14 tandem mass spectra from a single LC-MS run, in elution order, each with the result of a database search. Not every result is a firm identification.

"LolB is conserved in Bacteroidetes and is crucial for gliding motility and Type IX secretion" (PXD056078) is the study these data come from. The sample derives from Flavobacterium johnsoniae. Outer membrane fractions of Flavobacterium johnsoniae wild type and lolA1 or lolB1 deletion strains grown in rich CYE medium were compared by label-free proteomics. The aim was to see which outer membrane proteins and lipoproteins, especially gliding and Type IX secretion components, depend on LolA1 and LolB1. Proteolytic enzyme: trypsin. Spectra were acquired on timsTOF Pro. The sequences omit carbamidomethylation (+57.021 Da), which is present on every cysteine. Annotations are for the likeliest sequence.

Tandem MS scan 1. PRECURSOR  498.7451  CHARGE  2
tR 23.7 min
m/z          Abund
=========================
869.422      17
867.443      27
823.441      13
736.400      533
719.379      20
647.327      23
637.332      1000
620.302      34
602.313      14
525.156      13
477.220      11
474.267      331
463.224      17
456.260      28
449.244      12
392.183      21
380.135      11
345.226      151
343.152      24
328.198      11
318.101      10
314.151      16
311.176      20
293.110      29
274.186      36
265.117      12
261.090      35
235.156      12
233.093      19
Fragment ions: {"y2+": 274.186, "y3+": 345.226, "y4+": 474.267, "y5+": 637.332, "y6+": 736.400, "y7+": 867.443, "b2+": 261.090, "y3-NH3+": 328.198, "y4-H2O+": 456.260, "y5-NH3+": 620.302, "y6-NH3+": 719.379, "a2+": 233.093, "internal VYE": 392.183}
Top candidate: EMVYEAVR (secure)
Chemical formula: C43H69N11O14S
Precursor mass error: +1.0 ppm
Backbone bonds with an ion: 6 of 7
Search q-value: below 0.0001
Source protein: GTPase HflX (hflX, A0A1J7BV49)
Location: 376-383
Protein's organism: Flavobacterium johnsoniae

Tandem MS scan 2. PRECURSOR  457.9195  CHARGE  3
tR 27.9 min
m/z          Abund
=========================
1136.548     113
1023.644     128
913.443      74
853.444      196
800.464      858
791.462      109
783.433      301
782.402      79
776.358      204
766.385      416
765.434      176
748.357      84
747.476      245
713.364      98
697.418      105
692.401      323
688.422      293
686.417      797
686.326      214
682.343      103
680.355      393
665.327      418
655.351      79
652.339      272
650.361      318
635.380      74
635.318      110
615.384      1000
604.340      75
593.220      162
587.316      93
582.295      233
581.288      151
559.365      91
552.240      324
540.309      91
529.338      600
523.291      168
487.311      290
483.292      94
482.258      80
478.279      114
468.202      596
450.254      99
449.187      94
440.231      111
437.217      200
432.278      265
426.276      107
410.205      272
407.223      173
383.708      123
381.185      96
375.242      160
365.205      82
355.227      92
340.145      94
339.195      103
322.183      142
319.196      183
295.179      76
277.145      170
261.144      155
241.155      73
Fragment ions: {"y3+": 319.196, "y4+": 432.278, "y5+": 529.338, "y6+": 692.401, "y7+": 791.462, "b3+": 340.145, "b4+": 468.202, "b5+": 581.288, "b6+": 680.355}
Top candidate: AMHQIVYPITAK (secure)
Chemical formula: C63H102N16O16S
Precursor mass error: -1.0 ppm
Backbone bonds with an ion: 7 of 11
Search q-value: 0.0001

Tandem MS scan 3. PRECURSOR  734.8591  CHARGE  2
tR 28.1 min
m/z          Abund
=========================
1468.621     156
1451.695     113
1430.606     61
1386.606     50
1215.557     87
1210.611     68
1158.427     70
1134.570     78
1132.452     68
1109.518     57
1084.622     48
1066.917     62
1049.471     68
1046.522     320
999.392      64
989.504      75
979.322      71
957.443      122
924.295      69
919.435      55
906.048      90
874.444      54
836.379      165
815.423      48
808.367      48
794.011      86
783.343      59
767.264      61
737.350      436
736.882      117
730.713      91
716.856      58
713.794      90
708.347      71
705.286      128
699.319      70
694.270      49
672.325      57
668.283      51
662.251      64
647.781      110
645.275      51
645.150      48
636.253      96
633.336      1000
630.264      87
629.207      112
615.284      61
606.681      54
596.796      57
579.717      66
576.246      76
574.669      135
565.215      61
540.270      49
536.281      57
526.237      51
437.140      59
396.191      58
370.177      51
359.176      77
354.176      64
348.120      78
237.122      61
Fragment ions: {"y4+": 536.281, "y5+": 633.336, "y8+": 989.504, "y9+": 1046.522, "b8+": 836.379, "b7-H2O+": 705.286}
Top candidate: GTTYGDQIPYTPR (probable)
Chemical formula: C65H97N17O22
Precursor mass error: +2.9 ppm
Backbone bonds with an ion: 4 of 12
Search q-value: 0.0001
Source protein: Outer membrane cobalamin receptor protein (SAMN05444388_10111, A0A1M5FM86)
Location: 575-587
Protein's organism: Flavobacterium johnsoniae

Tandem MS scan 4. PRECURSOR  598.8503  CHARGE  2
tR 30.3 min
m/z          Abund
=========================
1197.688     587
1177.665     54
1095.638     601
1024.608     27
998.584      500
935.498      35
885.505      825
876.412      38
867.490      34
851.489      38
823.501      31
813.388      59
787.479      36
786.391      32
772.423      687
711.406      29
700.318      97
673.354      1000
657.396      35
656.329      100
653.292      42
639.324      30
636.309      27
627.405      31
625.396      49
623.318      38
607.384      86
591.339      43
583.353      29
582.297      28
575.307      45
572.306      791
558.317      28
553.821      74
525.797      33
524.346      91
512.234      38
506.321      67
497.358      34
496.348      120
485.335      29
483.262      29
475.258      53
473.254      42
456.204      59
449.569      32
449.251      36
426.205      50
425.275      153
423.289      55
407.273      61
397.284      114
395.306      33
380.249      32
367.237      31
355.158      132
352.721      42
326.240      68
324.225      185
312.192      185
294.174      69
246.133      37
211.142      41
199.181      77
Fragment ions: {"y4+": 475.258, "y5+": 572.306, "y6+": 673.354, "y7+": 772.423, "y8+": 885.505, "y9+": 998.584, "y10+": 1095.638, "b3+": 312.192, "b4+": 425.275, "b5+": 524.346, "b6+": 625.396, "b8+": 851.489, "y6-NH3+": 656.329, "y8-H2O+": 867.490, "b6-H2O+": 607.384, "a4+": 397.284, "a5+": 496.348}
Top candidate: TPLLVTPEQAK (secure)
Chemical formula: C54H93N13O17
Precursor mass error: +4.0 ppm
Backbone bonds with an ion: 8 of 10
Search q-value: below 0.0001

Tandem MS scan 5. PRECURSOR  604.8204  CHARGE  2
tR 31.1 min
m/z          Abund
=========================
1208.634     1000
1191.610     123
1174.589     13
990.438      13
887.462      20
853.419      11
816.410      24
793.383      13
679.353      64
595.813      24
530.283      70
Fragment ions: {"y4+": 530.283, "b5+": 679.353, "b6+": 816.410, "b7+": 887.462, "parent-H2O++": 595.813, "parent+": 1208.634}
Top candidate: RLFFDHAFR (probable)
Chemical formula: C58H81N17O12
Precursor mass error: +1.0 ppm
Backbone bonds with an ion: 3 of 8
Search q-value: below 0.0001

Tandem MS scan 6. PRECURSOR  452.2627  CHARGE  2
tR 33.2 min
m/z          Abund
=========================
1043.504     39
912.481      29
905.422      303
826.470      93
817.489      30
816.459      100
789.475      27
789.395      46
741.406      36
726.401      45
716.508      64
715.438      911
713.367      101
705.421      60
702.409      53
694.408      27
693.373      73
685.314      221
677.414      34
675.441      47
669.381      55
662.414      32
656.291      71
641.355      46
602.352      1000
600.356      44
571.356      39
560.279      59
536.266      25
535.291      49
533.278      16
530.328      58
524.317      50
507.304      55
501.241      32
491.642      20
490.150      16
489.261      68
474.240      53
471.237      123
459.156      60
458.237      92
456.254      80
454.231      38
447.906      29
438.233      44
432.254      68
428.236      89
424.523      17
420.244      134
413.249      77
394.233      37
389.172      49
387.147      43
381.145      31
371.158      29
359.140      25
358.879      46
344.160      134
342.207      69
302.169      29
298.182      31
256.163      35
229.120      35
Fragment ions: {"y4+": 489.261, "y5+": 602.352, "y6+": 715.438, "b3+": 302.169}
Top candidate: STLLDNLK (favoured)

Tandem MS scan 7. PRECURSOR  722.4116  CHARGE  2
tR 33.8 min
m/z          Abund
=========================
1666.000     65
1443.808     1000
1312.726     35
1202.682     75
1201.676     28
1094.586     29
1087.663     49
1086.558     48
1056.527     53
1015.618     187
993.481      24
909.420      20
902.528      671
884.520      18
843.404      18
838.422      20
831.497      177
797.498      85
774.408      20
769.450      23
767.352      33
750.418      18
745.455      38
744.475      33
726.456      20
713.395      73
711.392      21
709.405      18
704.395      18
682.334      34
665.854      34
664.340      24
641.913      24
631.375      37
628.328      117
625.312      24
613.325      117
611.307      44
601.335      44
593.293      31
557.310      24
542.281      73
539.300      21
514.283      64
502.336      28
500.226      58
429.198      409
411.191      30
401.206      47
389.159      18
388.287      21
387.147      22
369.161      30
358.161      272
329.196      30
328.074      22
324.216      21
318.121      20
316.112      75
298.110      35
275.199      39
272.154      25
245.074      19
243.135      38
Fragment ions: {"y3+": 388.287, "y4+": 502.336, "y5+": 631.375, "y6+": 744.475, "y7+": 831.497, "y8+": 902.528, "y9+": 1015.618, "y11+": 1201.676, "y11++": 601.335, "y12++": 665.854, "b2+": 243.135, "b3+": 358.161, "b4+": 429.198, "b5+": 542.281, "b6+": 613.325, "b10+": 1056.527, "y6-H2O+": 726.456, "y8-H2O+": 884.520, "y12-H2O+": 1312.726, "b4-H2O+": 411.191, "b7-H2O+": 682.334, "a4+": 401.206, "parent-H2O++": 713.395, "parent+": 1443.808, "internal EDA": 316.112}
Top candidate: IEDAIASLENIKK (secure)
Chemical formula: C63H110N16O22
Precursor mass error: +7.3 ppm
Backbone bonds with an ion: 10 of 12
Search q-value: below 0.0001
Source protein: Hydrophobic/amphiphilic exporter-1, HAE1 family (SAMN05444388_101682, A0A1M5H3U1)
Location: 67-79
Protein's organism: Flavobacterium johnsoniae

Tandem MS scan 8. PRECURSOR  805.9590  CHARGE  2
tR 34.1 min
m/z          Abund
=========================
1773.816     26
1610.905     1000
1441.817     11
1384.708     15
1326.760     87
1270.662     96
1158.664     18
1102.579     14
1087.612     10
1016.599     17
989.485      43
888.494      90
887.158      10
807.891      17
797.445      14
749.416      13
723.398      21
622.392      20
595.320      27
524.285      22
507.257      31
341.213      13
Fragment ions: {"y7+": 888.494, "y8+": 1016.599, "y9+": 1087.612, "y10+": 1158.664, "y12+": 1326.760, "y14++": 749.416, "b6+": 524.285, "b7+": 595.320, "b6-NH3+": 507.257, "parent-NH3++": 797.445, "parent+": 1610.905}
Top candidate: LGNPAAAKPFIDQIR (probable)
Chemical formula: C73H119N21O20
Precursor mass error: +5.8 ppm
Backbone bonds with an ion: 6 of 14
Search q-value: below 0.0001
Source protein: Starch-binding associating with outer membrane (SAMN05444388_101739, A0A1M5H851)
Location: 411-425
Protein's organism: Flavobacterium johnsoniae
Further peaks fit a co-eluting peptide: LLNPAIGNETLQEAK (2+, m/z 805.94): b6+ 622.392, y10+ 1102.579, y12+ 1270.662, y13+ 1384.708

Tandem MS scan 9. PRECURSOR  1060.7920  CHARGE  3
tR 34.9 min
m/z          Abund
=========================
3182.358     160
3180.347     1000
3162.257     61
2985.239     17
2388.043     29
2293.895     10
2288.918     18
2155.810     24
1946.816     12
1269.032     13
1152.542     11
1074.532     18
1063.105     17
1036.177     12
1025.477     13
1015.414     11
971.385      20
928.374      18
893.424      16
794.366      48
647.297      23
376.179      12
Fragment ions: {"y3+": 376.179, "y6+": 647.297, "y7+": 794.366, "y8+": 893.424, "y11+": 1152.542, "y19+": 1946.816, "b10+": 1074.532, "b18++": 971.385, "parent+": 3180.347}
Top candidate: VVGKDEFNNACACSAACSSGAMVFGDVNDK (probable)
Chemical formula: C129H202N38O48S4
Precursor mass error: +3.9 ppm
Backbone bonds with an ion: 8 of 29
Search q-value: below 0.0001
Source protein: Quinol:cytochrome c oxidoreductase iron-sulfur protein (SAMN05444388_101280, A0A1M5G6W1)
Location: 955-984
Protein's organism: Flavobacterium johnsoniae

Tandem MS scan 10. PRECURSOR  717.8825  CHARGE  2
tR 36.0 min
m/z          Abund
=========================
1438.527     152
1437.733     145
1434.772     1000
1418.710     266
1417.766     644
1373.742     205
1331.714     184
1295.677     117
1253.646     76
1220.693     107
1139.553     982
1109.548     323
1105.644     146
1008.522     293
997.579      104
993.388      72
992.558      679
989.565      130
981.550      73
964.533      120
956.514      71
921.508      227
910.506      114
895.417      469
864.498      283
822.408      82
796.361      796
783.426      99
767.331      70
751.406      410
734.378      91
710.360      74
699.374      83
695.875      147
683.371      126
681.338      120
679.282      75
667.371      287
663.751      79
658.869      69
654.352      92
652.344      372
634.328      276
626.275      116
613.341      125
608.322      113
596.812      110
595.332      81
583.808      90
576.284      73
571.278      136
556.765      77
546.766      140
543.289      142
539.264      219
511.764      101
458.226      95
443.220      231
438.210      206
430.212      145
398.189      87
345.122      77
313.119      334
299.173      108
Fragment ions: {"y6+": 652.344, "y7+": 751.406, "y8+": 864.498, "b5+": 571.278, "b7+": 783.426, "y6-H2O+": 634.328, "y7-NH3+": 734.378, "b9-H2O+": 921.508, "parent+": 1434.772}
Top candidate: NLDEVIVVGYGTR (probable)
Chemical formula: C63H103N17O21
Precursor mass error: -0.7 ppm
Backbone bonds with an ion: 3 of 12
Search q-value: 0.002
Source protein: SusC/RagA family protein (BKM63_20265, A0A1J7BNX0)
Location: 108-120
Protein's organism: Flavobacterium johnsoniae

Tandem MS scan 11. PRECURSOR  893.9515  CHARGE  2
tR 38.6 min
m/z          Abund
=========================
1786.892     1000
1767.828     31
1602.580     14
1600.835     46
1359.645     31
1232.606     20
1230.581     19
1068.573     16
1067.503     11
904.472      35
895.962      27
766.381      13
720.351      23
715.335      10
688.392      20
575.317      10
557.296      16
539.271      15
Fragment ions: {"y5+": 575.317, "y6+": 688.392, "y8+": 904.472, "y10+": 1230.581, "y11+": 1359.645, "y13+": 1600.835, "b5+": 557.296, "b6+": 720.351, "parent+": 1786.892}
Top candidate: GEIKEYYSELTDIAR (probable)
Chemical formula: C79H123N19O28
Precursor mass error: +5.6 ppm
Backbone bonds with an ion: 7 of 14
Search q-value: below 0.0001

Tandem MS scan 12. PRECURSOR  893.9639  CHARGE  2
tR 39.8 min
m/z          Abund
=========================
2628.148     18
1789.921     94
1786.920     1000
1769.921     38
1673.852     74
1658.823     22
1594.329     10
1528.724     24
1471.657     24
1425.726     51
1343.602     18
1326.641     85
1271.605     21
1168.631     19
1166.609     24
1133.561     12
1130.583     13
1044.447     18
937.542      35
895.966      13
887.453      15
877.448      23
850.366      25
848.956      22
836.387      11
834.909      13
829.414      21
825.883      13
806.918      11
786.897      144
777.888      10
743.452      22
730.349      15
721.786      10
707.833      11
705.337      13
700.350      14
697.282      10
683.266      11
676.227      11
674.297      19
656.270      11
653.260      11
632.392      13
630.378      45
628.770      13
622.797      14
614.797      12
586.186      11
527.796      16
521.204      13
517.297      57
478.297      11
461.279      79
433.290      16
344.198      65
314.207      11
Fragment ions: {"y5+": 517.297, "y6+": 630.378, "y7+": 743.452, "y9+": 937.542, "y11+": 1166.609, "y12+": 1326.641, "y13+": 1425.726, "y14++": 786.897, "y15+": 1673.852, "b4+": 461.279, "b7+": 850.366, "b9+": 1044.447, "y3-NH3+": 314.207, "y14-H2O++": 777.888, "b3-H2O+": 344.198}
Top candidate: ITFVCNDGHLIADAIK (secure)
Chemical formula: C79H127N21O24S
Precursor mass error: +2.7 ppm
Backbone bonds with an ion: 9 of 15
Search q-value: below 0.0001

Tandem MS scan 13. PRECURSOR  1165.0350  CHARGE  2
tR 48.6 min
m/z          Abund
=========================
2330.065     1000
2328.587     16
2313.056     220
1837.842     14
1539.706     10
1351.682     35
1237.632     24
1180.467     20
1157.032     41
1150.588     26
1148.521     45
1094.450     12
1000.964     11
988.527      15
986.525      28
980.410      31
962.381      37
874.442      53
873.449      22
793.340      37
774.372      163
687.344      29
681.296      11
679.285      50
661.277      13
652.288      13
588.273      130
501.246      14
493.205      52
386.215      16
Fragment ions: {"y3+": 386.215, "y4+": 501.246, "y5+": 588.273, "y6+": 687.344, "y7+": 774.372, "y8+": 873.449, "y9+": 986.525, "b4+": 493.205, "b5+": 679.285, "b6+": 793.340, "b9+": 1180.467, "b5-H2O+": 661.277, "b7-NH3+": 962.381}
Top candidate: SNQYWNWNSYLVSVSDNPR (secure)
Chemical formula: C104H145N29O33
Precursor mass error: -0.2 ppm
Backbone bonds with an ion: 11 of 18
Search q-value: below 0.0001
Source protein: Outer membrane receptor proteins, mostly Fe transport (SAMN05444388_101690, A0A1M5H4G5)
Location: 505-523
Protein's organism: Flavobacterium johnsoniae

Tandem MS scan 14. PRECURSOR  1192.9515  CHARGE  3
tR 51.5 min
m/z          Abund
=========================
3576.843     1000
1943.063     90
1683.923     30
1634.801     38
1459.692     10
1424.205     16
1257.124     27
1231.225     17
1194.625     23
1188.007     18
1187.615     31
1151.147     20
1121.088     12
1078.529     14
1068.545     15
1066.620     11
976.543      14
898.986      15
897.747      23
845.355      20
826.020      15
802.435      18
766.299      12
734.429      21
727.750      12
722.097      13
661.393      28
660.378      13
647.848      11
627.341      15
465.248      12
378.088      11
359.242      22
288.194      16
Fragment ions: {"y3+": 359.242, "y6+": 660.378, "y16+": 1634.801, "b5+": 627.341, "b9+": 1066.620, "b18+": 1943.063, "b21++": 1121.088, "b16-H2O+": 1683.923, "b17-H2O++": 898.986, "parent+": 3576.843}
Top candidate: KLEQQLNVITGFAGTTLQPNSGAQGEYAGLMAIR (uncertain)